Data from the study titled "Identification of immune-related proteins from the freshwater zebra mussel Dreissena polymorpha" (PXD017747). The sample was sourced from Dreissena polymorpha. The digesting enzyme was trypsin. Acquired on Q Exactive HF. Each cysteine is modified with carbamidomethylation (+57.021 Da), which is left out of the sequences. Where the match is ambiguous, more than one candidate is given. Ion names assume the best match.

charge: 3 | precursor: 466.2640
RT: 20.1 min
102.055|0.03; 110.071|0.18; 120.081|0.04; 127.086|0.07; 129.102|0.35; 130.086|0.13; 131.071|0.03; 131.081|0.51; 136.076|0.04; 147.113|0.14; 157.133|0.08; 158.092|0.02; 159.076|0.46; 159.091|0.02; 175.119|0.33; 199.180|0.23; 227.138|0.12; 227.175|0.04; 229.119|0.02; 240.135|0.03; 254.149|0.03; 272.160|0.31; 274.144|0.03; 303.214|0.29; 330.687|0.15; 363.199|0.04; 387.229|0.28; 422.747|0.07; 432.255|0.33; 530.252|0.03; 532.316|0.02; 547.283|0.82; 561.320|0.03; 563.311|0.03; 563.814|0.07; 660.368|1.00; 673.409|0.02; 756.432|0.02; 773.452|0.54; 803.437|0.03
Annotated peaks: none made
Assignment: no reliable match
Observed mass: 1395.770 Da